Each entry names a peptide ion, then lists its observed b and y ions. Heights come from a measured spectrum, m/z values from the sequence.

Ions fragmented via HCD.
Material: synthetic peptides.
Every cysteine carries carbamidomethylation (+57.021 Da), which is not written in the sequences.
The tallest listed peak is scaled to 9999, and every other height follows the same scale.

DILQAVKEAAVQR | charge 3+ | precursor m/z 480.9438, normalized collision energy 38
-----
175.12 -> I=500 = y1
229.12 -> I=5400 = b2
303.18 -> I=400 = y2
342.20 -> I=600 = b3
401.23 -> I=1200 = y7 2+
402.25 -> I=500 = y3
450.77 -> I=800 = y8 2+
473.28 -> I=1000 = y4
486.29 -> I=1800 = y9 2+
541.30 -> I=3401 = b5
544.32 -> I=1000 = y5
550.31 -> I=600 = y10 2+
606.86 -> I=700 = y11 2+
801.46 -> I=9999 = y7
900.53 -> I=5497 = y8
971.56 -> I=9301 = y9
1099.62 -> I=300 = y10
-----

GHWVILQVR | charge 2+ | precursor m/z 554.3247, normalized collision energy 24
-----
175.12 -> I=300 = y1
195.09 -> I=8500 = b2
274.19 -> I=300 = y2
381.17 -> I=4099 = b3
402.25 -> I=600 = y3
480.24 -> I=1899 = b4
515.33 -> I=1500 = y4
525.81 -> I=500 = y8 2+
593.32 -> I=900 = b5
628.41 -> I=3100 = y5
706.40 -> I=500 = b6
727.48 -> I=5200 = y6
834.46 -> I=200 = b7
913.56 -> I=9999 = y7
933.53 -> I=200 = b8
-----

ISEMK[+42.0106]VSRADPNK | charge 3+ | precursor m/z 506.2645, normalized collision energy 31
-----
147.11 -> I=800 = y1
201.12 -> I=1100 = b2
261.16 -> I=600 = y2
330.17 -> I=100 = b3
358.21 -> I=7299 = y3
394.21 -> I=300 = y7 2+
443.74 -> I=300 = y8 2+
473.24 -> I=200 = y4
528.79 -> I=900 = y9 2+
544.27 -> I=100 = y5
594.31 -> I=2099 = y10 2+
658.84 -> I=2900 = y11 2+
700.37 -> I=200 = y6
702.35 -> I=9999 = y12 2+
787.41 -> I=900 = y7
886.47 -> I=900 = y8
1056.58 -> I=400 = y9
1187.62 -> I=200 = y10
-----

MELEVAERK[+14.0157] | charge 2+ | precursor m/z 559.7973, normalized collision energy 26
-----
161.13 -> I=1000 = y1
261.09 -> I=7201 = b2
317.23 -> I=4499 = y2
373.21 -> I=400 = y6 2+
374.17 -> I=1999 = b3
429.76 -> I=9999 = y7 2+
446.27 -> I=300 = y3
494.28 -> I=2900 = y8 2+
503.22 -> I=1999 = b4
517.31 -> I=2900 = y4
602.29 -> I=300 = b5
616.38 -> I=3899 = y5
673.32 -> I=200 = b6
745.42 -> I=3501 = y6
802.37 -> I=800 = b7
858.50 -> I=5497 = y7
958.47 -> I=900 = b8
987.55 -> I=1300 = y8
-----